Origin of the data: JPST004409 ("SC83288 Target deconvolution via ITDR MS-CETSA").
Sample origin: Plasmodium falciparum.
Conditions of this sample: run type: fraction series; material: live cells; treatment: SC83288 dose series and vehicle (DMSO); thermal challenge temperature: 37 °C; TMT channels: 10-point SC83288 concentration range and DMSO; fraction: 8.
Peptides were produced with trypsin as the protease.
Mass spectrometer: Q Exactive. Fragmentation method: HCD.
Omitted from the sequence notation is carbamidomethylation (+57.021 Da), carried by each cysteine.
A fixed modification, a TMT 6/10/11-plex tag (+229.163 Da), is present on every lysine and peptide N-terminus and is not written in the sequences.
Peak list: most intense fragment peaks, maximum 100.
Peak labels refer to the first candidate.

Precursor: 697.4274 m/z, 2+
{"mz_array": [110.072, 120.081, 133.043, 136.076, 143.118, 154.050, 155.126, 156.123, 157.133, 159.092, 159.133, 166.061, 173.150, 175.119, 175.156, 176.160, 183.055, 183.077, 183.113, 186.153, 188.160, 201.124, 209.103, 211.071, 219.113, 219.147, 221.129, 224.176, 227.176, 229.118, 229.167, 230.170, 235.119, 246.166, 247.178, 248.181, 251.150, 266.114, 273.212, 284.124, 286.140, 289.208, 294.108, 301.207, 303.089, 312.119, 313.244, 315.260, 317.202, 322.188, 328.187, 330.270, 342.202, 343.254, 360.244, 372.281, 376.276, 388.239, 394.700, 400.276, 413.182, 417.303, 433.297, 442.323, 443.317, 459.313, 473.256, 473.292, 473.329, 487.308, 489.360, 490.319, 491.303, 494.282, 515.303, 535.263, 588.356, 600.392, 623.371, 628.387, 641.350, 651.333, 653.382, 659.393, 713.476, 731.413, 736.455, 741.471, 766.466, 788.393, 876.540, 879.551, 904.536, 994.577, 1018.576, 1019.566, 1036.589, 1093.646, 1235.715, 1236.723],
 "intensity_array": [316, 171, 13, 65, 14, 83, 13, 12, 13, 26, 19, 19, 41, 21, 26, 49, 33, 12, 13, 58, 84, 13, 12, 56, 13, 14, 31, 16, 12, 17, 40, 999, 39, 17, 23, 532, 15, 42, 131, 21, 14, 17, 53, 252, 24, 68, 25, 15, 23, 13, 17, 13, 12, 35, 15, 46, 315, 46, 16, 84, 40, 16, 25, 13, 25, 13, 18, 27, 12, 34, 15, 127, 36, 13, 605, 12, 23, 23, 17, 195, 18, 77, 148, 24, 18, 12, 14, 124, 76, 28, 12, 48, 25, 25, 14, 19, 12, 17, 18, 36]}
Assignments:
- imm Y, 136.076
- whole tag, 230.170
- a1, 273.212
- b1, 301.207
- int. VDI, 328.187
- int. DII, 342.202
- a2, 372.281
- y1, 376.276
- b2, 400.276
- y2-NH3, 473.292
- a3, 487.308
- y2, 490.319
- b3, 515.303
- a4, 600.392
- b4, 628.387
- y3, 653.382
- a5, 713.476
- b5, 741.471
- y4, 766.466
- a6, 876.540
- y5, 879.551
- b6, 904.536
- y6, 994.577
- b7, 1018.576
- y7, 1093.646
Peptide: AVDIIYNK - almost certain
Molecular formula: C59[13C]8H110N12[15N]2O17; Calculated mass: 1392.8382 Da; Share of listed intensity explained: 55%; Protein match: PfRON5 (F1CMW8); Species: Plasmodium falciparum; Precursor neutral mass: 1392.840 Da; Order not fixed by the main ion series: none